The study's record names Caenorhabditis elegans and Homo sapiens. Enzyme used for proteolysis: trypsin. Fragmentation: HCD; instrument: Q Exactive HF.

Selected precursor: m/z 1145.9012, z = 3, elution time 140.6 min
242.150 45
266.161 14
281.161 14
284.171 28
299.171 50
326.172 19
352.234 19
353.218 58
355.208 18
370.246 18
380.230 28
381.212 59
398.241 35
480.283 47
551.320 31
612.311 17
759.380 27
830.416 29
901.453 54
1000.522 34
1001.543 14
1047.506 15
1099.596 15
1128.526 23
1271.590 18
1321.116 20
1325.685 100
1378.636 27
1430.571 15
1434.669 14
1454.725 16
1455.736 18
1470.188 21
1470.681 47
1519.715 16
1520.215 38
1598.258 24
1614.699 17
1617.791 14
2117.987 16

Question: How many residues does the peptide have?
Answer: 33 residues.

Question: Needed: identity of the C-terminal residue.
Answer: K (lysine).

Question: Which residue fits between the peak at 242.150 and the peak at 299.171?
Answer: The residue mass of glycine (G) is 57.021, which matches the gap of 57.021.

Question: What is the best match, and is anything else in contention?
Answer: QLGVVAIDVAGSAHGADEQYEPEVVAAFQEAHK (prob. 0.99)

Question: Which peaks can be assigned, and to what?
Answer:
y2	284.171
y3	355.208
y5	612.311
y6	759.380
y7	830.416
y8	901.453
y9	1000.522
y10	1099.596
y12	1325.685
y13	1454.725
y14	1617.791
y19	2117.987
y27(2+)	1434.669
y28(2+)	1470.188
y29(2+)	1519.715
b2	242.150
b3	299.171
b4	398.241
y2-H2O	266.161
b3-H2O	281.161
b4-H2O	380.230
b4-NH3	381.212
b5-NH3	480.283
b6-NH3	551.320
a4	370.246
int(PEV)	326.172
y13 M+1	1455.736
y28(2+) M+1	1470.681
y29(2+) M+1	1520.215

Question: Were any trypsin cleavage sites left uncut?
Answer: Missed cleavages: none.

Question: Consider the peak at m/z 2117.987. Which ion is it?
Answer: Ion y19 is the peak at m/z 2117.987: the last 19 residues (GADEQYEPEVVAAFQEAHK), charge 1+.

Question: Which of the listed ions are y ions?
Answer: y2, y3, y5, y6, y7, y8, y9, y10, y12, y13, y14, y19, y27, y28 and y29.

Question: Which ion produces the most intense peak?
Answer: The ion at m/z 1325.685 is y12, corresponding to the last 12 residues (PEVVAAFQEAHK), charge 1+.